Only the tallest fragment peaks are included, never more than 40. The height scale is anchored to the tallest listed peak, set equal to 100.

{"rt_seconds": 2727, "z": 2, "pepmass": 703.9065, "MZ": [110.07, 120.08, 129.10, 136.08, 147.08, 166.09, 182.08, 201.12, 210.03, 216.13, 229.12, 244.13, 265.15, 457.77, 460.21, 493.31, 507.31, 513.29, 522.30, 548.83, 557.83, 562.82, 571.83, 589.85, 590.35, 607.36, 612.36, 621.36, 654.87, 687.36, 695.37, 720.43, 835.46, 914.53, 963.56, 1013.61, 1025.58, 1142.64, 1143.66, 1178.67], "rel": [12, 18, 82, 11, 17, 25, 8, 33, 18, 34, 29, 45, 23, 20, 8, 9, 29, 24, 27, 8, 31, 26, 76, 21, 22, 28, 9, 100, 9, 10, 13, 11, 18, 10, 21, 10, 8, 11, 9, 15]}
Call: VESKKDRVTVVF - confident
PTMs: none
Precursor mass error: +3.9 ppm
Species: Homo sapiens
Explained peaks: 120.08 [immonium F], 166.09 [y1], 201.12 [a2], 216.13 [int. SK], 229.12 [b2], 244.13 [int. KD], 265.15 [y2], 513.29 [b9-H2O++], 522.30 [b9++], 562.82 [b10-H2O++], 571.83 [b10++], 589.85 [y10++], 590.35 [y10++ isotope], 612.36 [b11-H2O++], 621.36 [b11++], 687.36 [b6], 720.43 [y6], 835.46 [y7], 963.56 [y8], 1025.58 [b9-H2O], 1142.64 [b10], 1178.67 [y10]

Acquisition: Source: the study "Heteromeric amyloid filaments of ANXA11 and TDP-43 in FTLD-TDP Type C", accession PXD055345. Sample species: Homo sapiens. Experimental condition: material: prefrontal cortex, sarkosyl-insoluble filament extract; clinical group: FTLD-TDP type C; extract: sarkosyl-insoluble, chymotrypsin digest; fraction: 4. Proteolysis was carried out with chymotrypsin. Fragment spectra were generated by HCD and measured on Q Exactive Plus.